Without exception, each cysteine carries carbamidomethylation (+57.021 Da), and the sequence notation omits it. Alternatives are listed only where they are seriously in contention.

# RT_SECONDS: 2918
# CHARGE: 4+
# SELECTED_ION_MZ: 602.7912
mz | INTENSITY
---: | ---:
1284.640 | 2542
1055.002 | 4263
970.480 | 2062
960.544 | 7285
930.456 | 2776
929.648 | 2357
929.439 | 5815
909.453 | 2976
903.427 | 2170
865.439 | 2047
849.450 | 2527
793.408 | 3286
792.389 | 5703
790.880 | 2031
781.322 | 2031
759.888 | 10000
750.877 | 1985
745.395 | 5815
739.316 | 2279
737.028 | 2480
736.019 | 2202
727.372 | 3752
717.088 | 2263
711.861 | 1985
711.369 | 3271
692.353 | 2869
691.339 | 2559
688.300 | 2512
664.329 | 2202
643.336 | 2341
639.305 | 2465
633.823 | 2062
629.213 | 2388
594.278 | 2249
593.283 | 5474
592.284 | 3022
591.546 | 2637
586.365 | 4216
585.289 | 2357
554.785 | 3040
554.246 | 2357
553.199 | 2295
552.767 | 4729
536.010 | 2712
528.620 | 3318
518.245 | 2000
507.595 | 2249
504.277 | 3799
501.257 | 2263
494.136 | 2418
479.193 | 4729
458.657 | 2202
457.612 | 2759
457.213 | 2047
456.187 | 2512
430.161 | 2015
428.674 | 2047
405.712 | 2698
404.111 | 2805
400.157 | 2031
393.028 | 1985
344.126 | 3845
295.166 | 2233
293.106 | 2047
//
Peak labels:
mz,ion
479.193,y4
592.284,y5 +L
691.339,y6 +V
792.389,y7 +T
929.439,y8 +H
1284.640,y11 +ILE
711.369,y12^2 +H
759.888,y13^2 +P
1055.002,y19^2
736.019,y20^3 +P
633.823,y11-H2O^2
750.877,y13-H2O^2
Proposed peptide: TTPMDSTGVPHILEHTVLCGSR - 90%
Modifications: only the fixed ones
Calculated mass: 2407.1624 Da
Precursor mass error: -11.1 ppm
Intensity explained: 25%
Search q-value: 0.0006
Precursor neutral mass: 2407.136 Da

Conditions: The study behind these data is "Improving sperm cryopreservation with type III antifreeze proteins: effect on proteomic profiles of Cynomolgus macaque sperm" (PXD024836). Experimental condition: organism: Macaca fascicularis; material: sperm. Enzyme: trypsin. Acquired on timsTOF Pro.